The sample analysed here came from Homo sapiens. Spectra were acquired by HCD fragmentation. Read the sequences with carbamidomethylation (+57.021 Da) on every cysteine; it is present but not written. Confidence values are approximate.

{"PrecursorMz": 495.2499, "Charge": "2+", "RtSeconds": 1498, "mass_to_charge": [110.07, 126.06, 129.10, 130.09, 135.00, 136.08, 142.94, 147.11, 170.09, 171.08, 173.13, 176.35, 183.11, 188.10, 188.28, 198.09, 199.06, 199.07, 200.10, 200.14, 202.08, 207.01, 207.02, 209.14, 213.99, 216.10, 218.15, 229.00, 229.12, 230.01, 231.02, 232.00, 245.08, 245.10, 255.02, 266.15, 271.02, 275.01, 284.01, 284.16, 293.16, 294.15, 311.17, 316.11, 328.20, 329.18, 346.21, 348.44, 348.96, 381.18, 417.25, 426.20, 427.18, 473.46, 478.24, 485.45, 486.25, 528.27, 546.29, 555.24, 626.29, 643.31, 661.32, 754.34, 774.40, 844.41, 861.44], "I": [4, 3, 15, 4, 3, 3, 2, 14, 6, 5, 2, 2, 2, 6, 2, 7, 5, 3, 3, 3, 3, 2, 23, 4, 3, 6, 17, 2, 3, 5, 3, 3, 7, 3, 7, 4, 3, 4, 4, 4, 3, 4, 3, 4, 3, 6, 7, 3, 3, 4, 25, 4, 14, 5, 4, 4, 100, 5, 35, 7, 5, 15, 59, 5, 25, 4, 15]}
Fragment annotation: y1 at 147.11, y2 at 218.15, y3 at 346.21, y4 at 417.25, y5 at 546.29, y6 at 661.32, y7 at 774.40, y8 at 861.44, b2 at 216.10, b3 at 329.18, y1-H2O at 129.10, y1-NH3 at 130.09, y2-H2O at 200.14, y3-H2O at 328.20, y5-H2O at 528.27, y6-H2O at 643.31, y8-NH3 at 844.41, b2-H2O at 198.09, b2-NH3 at 199.07, b3-H2O at 311.17, b4-H2O at 426.20, b4-NH3 at 427.18, b5-H2O at 555.24, b7-H2O at 754.34, a2 at 188.10, prec-H2O^2 at 486.25, internal-AQ at 200.10, internal-LD at 229.12, internal-DE at 245.08, internal-DEA at 316.11
Leading candidate: QSLDEAQAK
Chance of being right: 0.99
Alternative assignments: none found
PTMs: none
Calculated mass: 988.4825 Da
Mass error: +2.7 ppm
Precursor neutral mass: 988.485 Da